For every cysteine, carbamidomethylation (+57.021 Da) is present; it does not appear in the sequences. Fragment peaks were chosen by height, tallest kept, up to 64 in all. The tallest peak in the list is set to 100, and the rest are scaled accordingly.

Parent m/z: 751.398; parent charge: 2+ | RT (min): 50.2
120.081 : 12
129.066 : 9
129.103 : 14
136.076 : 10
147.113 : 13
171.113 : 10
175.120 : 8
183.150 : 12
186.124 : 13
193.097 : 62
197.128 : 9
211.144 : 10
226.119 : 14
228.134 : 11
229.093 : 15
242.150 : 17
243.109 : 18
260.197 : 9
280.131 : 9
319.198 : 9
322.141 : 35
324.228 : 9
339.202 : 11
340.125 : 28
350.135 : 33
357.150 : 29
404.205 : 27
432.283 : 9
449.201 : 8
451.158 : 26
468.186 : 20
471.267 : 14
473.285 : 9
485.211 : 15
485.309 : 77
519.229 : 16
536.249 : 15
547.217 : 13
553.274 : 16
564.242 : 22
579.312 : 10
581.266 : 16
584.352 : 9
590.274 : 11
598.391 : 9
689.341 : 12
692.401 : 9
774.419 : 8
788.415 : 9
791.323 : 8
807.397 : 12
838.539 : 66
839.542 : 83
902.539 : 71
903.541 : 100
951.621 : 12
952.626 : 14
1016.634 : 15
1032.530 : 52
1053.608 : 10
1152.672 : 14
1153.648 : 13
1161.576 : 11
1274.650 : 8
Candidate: LGAVEPFVVAPCSR, probable, 90%
Mods: only the fixed ones
Share of listed intensity explained: 12%
Cleavages seen: 9 of 13
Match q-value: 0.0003
Precursor neutral mass: 1500.781 Da
Peak identities: y9 at 1032.530, b3 at 242.150, y4 at 519.229, immonium F at 120.081, y6 at 689.341, y10 at 1161.576, y5 at 590.274, b2 at 171.113, y7 at 788.415, y1 at 175.120
Likely also present: GANNQIPIIM(ox)LTAK [z=2] - b2 at 129.066, y1 at 147.113, b3 at 243.109, y3 at 319.198, b4 at 357.150, y4 at 432.283, b5 at 485.211, y6 at 692.401, y8 at 902.539

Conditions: The digesting enzyme was trypsin. Fragment spectra were generated by HCD and measured on Q Exactive Plus.